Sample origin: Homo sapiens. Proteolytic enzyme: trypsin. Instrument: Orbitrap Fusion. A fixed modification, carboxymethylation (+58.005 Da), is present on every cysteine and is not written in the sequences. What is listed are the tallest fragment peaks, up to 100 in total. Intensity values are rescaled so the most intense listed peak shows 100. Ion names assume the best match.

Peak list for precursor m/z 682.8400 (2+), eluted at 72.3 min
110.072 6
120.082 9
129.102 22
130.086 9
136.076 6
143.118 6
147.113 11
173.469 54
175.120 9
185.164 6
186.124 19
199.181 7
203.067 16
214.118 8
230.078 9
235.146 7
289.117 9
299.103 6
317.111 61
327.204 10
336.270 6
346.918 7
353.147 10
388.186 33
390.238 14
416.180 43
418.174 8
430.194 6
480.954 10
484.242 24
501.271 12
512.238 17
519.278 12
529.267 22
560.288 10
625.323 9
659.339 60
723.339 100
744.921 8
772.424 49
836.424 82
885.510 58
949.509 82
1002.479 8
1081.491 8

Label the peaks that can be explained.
{"y1 +K": 147.113, "y4 +GSV": 390.238, "y5 +E": 519.278, "y7 +GM(ox)": 723.339, "y8 +L": 836.424, "y9 +L": 949.509, "b2 +SD": 203.067, "b3 +N": 317.111, "b4 +V": 416.180, "b5 +L": 529.267, "y1-H2O": 129.102, "y1-NH3": 130.086, "y5-H2O": 501.271, "y7-CH4SO": 659.339, "y8-CH4SO": 772.424, "y9-CH4SO": 885.510, "b3-H2O": 299.103, "b5-NH3": 512.238, "b6-NH3": 625.323, "a3": 289.117, "a4": 388.186, "internal NV-CO": 186.124, "internal NV": 214.118, "internal DN": 230.078, "internal NVL": 327.204}

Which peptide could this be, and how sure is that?
SDNVLLGM(ox)EGSVK
P(correct): 99%

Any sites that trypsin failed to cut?
Count: 0.